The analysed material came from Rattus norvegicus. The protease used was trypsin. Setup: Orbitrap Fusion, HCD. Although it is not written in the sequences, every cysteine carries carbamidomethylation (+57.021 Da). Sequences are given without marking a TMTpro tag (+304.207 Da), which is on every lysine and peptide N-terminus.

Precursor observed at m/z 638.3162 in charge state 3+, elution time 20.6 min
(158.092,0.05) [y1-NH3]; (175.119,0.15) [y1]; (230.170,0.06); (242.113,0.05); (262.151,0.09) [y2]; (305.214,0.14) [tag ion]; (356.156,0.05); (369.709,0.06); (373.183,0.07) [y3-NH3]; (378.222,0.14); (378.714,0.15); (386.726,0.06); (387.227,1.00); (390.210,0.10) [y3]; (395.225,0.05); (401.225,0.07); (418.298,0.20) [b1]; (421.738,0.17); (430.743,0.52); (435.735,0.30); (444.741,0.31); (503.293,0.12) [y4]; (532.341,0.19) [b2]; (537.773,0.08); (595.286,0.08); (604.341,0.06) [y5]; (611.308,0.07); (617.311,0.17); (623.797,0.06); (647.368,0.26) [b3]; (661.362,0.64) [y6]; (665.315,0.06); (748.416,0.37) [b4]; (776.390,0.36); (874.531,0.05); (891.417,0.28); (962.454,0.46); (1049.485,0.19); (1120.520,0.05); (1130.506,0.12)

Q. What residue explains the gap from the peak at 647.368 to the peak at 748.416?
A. Between the peaks lies a gap of 101.048, matching threonine (T), for which the residue mass is 101.048.

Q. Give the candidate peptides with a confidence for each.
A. LNDTAGSECGTLQSR
Estimated confidence: confident, 99%
Other candidates: none in contention

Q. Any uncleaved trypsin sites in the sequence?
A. The peptide contains none.

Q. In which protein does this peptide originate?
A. RAN binding protein 3-like (Ranbp3l, A0A8I5YCF1), residues 379 to 393.

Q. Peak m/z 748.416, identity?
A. Identity of m/z 748.416: b4 - the first 4 residues (LNDT), charge 1+.